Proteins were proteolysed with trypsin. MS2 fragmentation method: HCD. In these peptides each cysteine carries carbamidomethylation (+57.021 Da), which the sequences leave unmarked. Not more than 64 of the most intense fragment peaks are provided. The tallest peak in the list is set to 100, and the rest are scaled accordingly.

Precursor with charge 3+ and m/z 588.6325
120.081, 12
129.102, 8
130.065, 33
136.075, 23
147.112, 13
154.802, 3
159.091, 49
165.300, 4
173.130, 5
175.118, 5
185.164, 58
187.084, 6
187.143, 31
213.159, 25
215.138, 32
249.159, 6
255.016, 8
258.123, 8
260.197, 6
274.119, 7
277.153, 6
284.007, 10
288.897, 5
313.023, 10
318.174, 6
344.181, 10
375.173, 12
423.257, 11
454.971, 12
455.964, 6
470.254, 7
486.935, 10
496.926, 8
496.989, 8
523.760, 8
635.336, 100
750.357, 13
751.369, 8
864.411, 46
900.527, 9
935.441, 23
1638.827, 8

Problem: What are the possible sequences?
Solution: LVTLESWANDPDYLK (99%)

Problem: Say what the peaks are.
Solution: 147.112 y1 | 260.197 y2 | 423.257 y3 | 635.336 y5 | 318.174 y5²⁺ | 750.357 y6 | 864.411 y7 | 935.441 y8 | 213.159 b2 | 129.102 y1-H2O | 185.164 a2 | 187.143 internal TL-CO | 215.138 internal TL | 249.159 internal YL-CO | 258.123 internal WA | 274.119 internal SW | 277.153 internal YL | 344.181 internal TLE | 136.075 Y immonium | 159.091 W immonium